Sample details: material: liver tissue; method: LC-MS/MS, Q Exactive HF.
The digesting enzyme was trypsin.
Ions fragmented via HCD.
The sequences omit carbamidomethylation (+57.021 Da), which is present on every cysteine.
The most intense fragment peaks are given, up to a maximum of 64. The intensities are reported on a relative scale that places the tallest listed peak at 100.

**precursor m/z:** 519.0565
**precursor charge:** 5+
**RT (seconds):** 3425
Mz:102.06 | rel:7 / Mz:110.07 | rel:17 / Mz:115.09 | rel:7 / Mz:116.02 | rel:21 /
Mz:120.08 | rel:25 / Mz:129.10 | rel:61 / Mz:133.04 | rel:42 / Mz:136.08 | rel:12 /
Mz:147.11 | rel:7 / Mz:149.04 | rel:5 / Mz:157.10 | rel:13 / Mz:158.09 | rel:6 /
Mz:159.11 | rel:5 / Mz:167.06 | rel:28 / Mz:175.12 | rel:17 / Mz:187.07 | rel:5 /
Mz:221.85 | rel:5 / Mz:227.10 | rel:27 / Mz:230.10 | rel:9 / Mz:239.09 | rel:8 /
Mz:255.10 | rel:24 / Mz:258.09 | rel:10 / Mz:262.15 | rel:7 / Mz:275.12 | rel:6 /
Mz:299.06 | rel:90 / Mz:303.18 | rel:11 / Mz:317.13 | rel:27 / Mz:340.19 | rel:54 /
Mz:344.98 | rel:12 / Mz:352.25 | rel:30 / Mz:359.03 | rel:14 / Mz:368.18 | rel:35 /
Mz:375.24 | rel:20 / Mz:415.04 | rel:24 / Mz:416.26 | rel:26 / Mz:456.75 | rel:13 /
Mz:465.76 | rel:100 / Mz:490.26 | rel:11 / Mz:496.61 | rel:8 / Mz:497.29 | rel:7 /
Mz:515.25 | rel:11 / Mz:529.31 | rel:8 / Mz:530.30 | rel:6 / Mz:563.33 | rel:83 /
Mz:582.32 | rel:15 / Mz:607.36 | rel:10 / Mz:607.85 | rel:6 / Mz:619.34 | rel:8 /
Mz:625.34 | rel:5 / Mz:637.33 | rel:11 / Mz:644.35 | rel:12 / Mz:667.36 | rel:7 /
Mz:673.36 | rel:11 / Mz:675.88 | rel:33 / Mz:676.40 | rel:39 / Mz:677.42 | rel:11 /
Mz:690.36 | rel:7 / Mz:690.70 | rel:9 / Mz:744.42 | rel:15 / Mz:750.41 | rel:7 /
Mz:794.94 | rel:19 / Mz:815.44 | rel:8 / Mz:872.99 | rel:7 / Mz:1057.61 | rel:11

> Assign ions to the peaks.
102.06 Imm-E, 110.07 Imm-H, 120.08 Imm-F, 129.10 a2, 133.04 Imm-C(cam), 157.10 b2, 158.09 y1-NH3, 175.12 y1, 262.15 y2, 317.13 b3, 375.24 y3, 490.26 y4, 496.61 y12(3+), 529.31 y9(2+), 530.30 y13(3+), 582.32 y15(3+), 607.36 y10(2+), 625.34 y16(3+), 637.33 y5, 644.35 y17(3+), 673.36 y18(3+), 675.88 y11(2+), 744.42 y12(2+), 750.41 y6, 794.94 y13(2+), 872.99 y15(2+), 1057.61 y9

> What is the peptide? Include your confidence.
GVCPCSGEGVTHHRPPLLFDLSR (99%)

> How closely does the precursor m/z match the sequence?
m/z (calc) = 519.0579; error = -2.8 ppm.

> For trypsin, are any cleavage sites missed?
None.

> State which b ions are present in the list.
b2 and b3.